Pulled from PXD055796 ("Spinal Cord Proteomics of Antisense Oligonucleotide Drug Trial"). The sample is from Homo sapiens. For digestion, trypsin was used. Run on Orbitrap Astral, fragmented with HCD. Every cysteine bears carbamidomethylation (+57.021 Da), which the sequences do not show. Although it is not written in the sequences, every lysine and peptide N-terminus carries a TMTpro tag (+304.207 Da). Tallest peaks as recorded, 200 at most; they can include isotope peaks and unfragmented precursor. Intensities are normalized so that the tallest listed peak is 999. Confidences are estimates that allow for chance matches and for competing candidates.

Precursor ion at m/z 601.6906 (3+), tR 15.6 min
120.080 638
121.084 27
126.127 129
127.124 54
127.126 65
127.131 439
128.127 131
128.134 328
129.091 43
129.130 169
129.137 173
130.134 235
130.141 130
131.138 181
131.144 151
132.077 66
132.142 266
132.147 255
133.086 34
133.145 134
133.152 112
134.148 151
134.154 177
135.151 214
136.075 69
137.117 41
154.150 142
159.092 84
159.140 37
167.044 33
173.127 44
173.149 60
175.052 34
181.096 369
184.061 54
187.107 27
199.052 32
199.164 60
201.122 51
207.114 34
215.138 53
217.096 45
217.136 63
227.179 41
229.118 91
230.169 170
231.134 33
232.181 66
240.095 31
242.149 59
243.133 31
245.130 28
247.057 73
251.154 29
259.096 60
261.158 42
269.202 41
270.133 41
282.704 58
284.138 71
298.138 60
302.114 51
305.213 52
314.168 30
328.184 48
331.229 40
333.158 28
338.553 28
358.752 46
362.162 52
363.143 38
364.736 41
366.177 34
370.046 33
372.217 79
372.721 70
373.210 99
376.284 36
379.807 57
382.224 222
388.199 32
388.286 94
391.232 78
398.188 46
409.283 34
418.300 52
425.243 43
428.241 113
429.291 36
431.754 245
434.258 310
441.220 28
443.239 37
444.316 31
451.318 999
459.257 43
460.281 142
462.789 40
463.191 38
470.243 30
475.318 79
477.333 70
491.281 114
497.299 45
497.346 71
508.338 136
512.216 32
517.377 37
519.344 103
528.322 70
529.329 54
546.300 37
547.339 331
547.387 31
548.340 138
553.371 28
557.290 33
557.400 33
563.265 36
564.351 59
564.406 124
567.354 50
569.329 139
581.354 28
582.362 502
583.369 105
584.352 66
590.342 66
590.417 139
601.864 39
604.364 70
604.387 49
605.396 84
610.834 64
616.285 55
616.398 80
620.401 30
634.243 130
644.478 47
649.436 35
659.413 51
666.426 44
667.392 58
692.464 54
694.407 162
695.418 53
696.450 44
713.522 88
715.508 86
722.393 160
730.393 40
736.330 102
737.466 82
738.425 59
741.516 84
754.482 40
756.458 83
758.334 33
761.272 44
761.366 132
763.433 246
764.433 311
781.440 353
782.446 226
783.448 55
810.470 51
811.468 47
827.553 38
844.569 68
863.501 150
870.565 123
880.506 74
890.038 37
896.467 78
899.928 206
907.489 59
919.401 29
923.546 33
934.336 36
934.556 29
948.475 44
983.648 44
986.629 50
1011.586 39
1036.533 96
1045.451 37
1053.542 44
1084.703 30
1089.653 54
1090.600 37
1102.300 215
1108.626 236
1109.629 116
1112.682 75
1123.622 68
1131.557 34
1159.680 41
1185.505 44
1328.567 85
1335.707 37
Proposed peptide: EIFSVLDLMK (99%)
Chemical formula: C71[13C]14H141N13[15N]4O22S; Calculated monoisotopic mass: 1802.0509 Da; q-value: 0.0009; Taxon: Homo sapiens; Neutral mass: 1802.050 Da
Peak identities: 120.080 F immonium, 121.084 F immonium isotope, 126.127 tag reporter, 127.124 tag reporter, 127.126 tag reporter, 127.131 tag reporter, 128.127 tag reporter, 128.134 tag reporter, 129.130 tag reporter, 129.137 tag reporter, 130.134 tag reporter, 130.141 tag reporter, 131.138 tag reporter, 131.144 tag reporter, 132.142 tag reporter, 132.147 tag reporter, 133.145 tag reporter, 133.152 tag reporter, 134.148 tag reporter, 134.154 tag reporter, 135.151 tag reporter, 305.213 whole tag, 328.184 internal-VLD, 434.258 b1, 451.318 y1, 519.344 a2, 547.339 b2, 548.340 b2 isotope, 564.351 y2-H2O, 582.362 y2, 583.369 y2 isotope, 694.407 b3, 763.433 b4-H2O, 781.440 b4, 782.446 b4 isotope, 783.448 b4 2nd isotope, 810.470 y4, 811.468 y4 isotope, 880.506 b5, 923.546 y5, 1090.600 b7-H2O, 1108.626 b7, 1109.629 b7 isotope